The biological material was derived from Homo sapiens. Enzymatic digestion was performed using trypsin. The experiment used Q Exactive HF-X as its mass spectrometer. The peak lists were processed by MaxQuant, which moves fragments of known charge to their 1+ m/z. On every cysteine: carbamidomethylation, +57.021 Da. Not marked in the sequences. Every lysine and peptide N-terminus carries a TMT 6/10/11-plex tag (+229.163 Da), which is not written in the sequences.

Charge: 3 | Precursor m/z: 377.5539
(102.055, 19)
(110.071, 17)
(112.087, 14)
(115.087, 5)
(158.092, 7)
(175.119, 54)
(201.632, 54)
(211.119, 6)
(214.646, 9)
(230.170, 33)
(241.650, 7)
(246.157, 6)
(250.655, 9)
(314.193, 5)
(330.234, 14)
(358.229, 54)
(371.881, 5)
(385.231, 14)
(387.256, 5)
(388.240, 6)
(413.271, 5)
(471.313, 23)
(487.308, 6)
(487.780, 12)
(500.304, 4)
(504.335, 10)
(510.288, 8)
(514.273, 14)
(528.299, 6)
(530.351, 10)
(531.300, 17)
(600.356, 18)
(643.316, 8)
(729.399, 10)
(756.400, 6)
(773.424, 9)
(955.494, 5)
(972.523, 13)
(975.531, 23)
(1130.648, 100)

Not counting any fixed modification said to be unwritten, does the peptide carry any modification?
Negative.

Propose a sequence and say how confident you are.
1. QLEEARR 0.95

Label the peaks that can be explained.
1130.648 = precursor, 358.229 = b1, 201.632 = y3 2+, 175.119 = y1, 230.170 = tag ion, 471.313 = b2, 102.055 = immonium E, 600.356 = b3, 531.300 = y4, 330.234 = a1, 514.273 = y4-NH3, 112.087 = immonium R-NH3, 385.231 = y3-NH3, 729.399 = b4, 773.424 = y6, 643.316 = y5-NH3, 158.092 = y1-NH3, 756.400 = y6-NH3, 314.193 = y2-NH3, 371.881 = precursor-NH3 3+

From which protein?
Axin-1 (AXIN1, O15169), residues 706 to 712; the same sequence is also encoded elsewhere (other genes: 1).